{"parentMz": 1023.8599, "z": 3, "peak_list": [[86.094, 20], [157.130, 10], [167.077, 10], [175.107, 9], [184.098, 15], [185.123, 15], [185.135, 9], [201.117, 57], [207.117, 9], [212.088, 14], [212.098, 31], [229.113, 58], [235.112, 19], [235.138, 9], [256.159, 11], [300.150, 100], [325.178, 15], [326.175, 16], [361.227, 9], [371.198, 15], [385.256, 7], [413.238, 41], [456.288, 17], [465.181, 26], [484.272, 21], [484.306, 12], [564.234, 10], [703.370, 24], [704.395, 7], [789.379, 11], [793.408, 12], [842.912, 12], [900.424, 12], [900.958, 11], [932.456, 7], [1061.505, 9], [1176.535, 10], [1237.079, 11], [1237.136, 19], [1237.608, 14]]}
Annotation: y6+ = 703.37, y8+ +ND = 932.46, y9+ +E = 1061.51, y10+ +D = 1176.54, y15++ = 842.91, y16++ +D = 900.42, y22++ = 1237.08, b3+ +DIA = 300.15, b4+ +L = 413.24, b5+ +A = 484.27, int. PHDDV = 564.23, imm L/I = 86.09
Rank 1: DIALAIPNIPHDDVPVGRDENDNVEVSR
P(correct): 90%
Other contenders: nothing close
Bond coverage: 10 of 27
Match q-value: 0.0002
Protein: Serine--tRNA ligase (serS, A6T6Z0)
Position in protein: 98-125
Protein's organism: Klebsiella pneumoniae
Precursor neutral mass: 3068.558 Da
Stretches of unproven order: D1-A3, P7-D12, V14-R18, N21-D22, N23-R28

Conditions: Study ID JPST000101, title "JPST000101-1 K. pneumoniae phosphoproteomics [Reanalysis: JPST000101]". Sample species: Klebsiella pneumoniae. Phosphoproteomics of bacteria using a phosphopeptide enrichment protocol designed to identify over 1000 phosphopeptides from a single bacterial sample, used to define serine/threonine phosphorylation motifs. Conditions of this sample: extract: phosphopeptide enrichment. The peptides result from digestion with trypsin. The instrument was TripleTOF 5600.